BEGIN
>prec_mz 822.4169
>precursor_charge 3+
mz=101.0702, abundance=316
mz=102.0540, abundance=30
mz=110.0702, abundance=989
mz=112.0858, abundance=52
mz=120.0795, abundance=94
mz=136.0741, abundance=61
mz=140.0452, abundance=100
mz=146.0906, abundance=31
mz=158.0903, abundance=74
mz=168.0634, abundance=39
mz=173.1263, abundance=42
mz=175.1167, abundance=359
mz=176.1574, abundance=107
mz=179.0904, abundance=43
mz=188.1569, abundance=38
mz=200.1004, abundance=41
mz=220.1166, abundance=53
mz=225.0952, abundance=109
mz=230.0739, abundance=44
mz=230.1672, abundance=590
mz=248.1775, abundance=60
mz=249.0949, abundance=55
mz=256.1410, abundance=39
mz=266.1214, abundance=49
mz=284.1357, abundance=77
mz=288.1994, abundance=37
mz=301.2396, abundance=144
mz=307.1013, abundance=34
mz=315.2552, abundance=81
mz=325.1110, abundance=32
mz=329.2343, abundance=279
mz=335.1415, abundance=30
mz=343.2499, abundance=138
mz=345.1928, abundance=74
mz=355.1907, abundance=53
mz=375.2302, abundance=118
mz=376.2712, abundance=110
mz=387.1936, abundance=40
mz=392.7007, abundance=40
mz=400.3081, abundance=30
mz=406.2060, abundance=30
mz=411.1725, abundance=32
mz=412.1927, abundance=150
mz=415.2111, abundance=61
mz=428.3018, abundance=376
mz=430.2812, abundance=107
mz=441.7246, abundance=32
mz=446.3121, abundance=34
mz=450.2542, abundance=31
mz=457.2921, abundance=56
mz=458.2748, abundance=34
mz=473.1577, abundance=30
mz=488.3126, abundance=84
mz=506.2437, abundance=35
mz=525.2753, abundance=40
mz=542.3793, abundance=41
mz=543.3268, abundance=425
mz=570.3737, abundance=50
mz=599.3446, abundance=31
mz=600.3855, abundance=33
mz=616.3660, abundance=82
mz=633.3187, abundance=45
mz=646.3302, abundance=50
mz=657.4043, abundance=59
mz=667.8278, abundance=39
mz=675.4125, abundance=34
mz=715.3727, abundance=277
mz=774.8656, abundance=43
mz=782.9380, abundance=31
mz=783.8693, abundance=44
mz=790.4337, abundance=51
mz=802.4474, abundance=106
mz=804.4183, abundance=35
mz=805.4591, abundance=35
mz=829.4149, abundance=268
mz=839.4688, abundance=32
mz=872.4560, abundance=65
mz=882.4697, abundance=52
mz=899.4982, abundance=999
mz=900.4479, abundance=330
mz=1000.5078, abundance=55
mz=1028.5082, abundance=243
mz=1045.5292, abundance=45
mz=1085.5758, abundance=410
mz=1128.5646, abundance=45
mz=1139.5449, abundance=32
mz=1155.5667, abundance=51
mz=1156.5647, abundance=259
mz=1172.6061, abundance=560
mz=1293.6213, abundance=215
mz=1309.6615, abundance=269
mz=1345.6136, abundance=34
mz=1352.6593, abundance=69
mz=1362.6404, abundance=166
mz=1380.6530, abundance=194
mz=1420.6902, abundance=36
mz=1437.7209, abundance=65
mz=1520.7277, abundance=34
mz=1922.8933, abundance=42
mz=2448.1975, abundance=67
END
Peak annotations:
m/z 175.1167: y1
m/z 288.1994: y2
m/z 375.2302: y3
m/z 488.3126: y4
m/z 616.3660: y5
m/z 802.4474: y6
m/z 899.4982: y7
m/z 450.2542: y7(2+)
m/z 1085.5758: y8
m/z 1172.6061: y9
m/z 1309.6615: y10
m/z 1437.7209: y11
m/z 1922.8933: y16
m/z 329.2343: b1
m/z 428.3018: b2
m/z 543.3268: b3
m/z 715.3727: b5
m/z 829.4149: b6
m/z 900.4479: b7
m/z 1028.5082: b8
m/z 1156.5647: b9
m/z 1293.6213: b10
m/z 1380.6530: b11
m/z 783.8693: b12(2+)
m/z 158.0903: y1-NH3
m/z 599.3446: y5-NH3
m/z 882.4697: y7-NH3
m/z 646.3302: y10-H2O(2+)
m/z 1420.6902: y11-NH3
m/z 1139.5449: b9-NH3
m/z 1362.6404: b11-H2O
m/z 774.8656: b12-H2O(2+)
m/z 301.2396: a1
m/z 400.3081: a2
m/z 872.4560: a7
m/z 1000.5078: a8
m/z 1128.5646: a9
m/z 1352.6593: a11
m/z 200.1004: internal-AQ
m/z 225.0952: internal-HS
m/z 230.0739: internal-DN
m/z 256.1410: internal-WP-CO
m/z 266.1214: internal-QH
m/z 284.1357: internal-WP
m/z 411.1725: internal-HSW
m/z 412.1927: internal-PWQ
m/z 525.2753: internal-PWQI
m/z 101.0702: Q immonium
m/z 110.0702: H immonium
m/z 112.0858: R-NH3 immonium
m/z 230.1672: intact tag
First choice: (tmt)-VVN(deam)GDNAQQHSWPWQISLR (prob. 99%)
Molecular formula: C107[13C]4H166N31[15N]O32 | Bond coverage: 17 of 18 | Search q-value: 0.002 | From protein: Peptidase S1 domain-containing protein (NEMVEDRAFT_v1g105779, A7S5Y0) | Organism: Nematostella vectensis

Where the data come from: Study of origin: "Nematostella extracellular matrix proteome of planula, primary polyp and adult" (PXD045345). Material from Nematostella vectensis was analysed. Mesoglea decellularized with N-lauryl-sarcosinate and water washes; proteins solubilized in 1 M DTT at 90 °C, TCA precipitated, SP3 trypsin digestion, TMT10plex labelling pooled as TMT9plex, offline high pH RP fractionation, LC-MS/MS on Q Exactive. Experimental condition: material: decellularized mesoglea (extracellular matrix). Digestion was done with trypsin. Tandem mass spectra were obtained on Q Exactive.